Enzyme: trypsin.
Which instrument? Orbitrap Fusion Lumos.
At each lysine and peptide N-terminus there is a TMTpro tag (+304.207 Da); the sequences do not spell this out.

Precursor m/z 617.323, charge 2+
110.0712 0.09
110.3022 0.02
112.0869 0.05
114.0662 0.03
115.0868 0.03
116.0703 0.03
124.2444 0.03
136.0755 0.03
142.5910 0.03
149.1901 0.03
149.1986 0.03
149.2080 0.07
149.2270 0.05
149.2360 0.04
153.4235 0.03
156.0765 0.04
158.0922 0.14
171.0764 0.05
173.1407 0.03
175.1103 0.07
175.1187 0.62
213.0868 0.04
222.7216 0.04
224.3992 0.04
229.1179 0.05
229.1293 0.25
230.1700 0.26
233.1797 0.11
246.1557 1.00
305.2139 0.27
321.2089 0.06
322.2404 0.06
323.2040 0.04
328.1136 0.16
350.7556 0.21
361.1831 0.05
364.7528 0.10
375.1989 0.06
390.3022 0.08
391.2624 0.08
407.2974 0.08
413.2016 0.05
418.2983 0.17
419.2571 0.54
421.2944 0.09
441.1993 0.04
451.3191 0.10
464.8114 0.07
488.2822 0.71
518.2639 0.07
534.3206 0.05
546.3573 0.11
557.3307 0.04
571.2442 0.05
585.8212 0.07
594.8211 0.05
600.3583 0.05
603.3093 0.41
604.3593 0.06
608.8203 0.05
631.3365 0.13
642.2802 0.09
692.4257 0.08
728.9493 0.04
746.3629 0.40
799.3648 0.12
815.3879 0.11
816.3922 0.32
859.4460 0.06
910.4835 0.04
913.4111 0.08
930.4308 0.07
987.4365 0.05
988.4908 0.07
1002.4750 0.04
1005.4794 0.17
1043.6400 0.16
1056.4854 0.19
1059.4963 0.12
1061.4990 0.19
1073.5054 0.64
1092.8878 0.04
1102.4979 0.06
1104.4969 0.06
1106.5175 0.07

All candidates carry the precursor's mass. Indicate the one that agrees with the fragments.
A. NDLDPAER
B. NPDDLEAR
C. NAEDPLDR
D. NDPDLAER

B, namely NPDDLEAR. Tally of matched b and y ions: 5 for A, 11 for B, 3 for C and 9 for D.

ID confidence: 0.99
Peak assignments: imm R-NH3 112.09; y1-NH3 158.09; y1 175.12; int PD 213.09; int DL 229.12; y2-NH3 229.13; y2 246.16; intact tag 305.21; int PDD 328.11; y3 375.20; a1 391.26; b1 419.26; int PDDL 441.20; y4 488.28; y5 603.31; b3 631.34; b4 746.36; y7 815.39; b5 859.45; b6 988.49